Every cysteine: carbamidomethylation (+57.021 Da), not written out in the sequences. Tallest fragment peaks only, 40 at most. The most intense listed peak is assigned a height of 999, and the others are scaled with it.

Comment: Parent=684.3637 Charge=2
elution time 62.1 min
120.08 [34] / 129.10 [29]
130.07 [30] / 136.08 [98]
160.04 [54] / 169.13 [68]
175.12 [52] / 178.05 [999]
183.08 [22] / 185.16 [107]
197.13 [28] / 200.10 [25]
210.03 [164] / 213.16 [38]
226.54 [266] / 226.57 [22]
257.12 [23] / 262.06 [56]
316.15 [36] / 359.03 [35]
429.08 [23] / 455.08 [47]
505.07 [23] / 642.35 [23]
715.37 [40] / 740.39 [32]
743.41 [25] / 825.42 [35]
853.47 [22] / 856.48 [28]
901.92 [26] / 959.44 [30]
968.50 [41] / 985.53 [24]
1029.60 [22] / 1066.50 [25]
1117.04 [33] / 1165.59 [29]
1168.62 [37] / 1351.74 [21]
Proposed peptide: AQSLDLTYSLTR
How sure: 90%
Formula: C59H98N16O21
Precursor mass error: +2.6 ppm
Matched intensity: 12%
Backbone bonds with an ion: 5 of 11
Measured neutral mass: 1366.713 Da
Fragment ions:
imm Y 136.08
y1 175.12
b2-NH3 183.08
b2 200.10
y6 740.39
y7 853.47
y8 968.50
y10 1168.62

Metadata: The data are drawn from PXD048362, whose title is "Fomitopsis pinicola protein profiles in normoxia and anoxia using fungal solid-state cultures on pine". The sample was prepared from Fomitopsis pinicola. Proteins were proteolysed with trypsin. Instrument of acquisition: Orbitrap Exploris 480.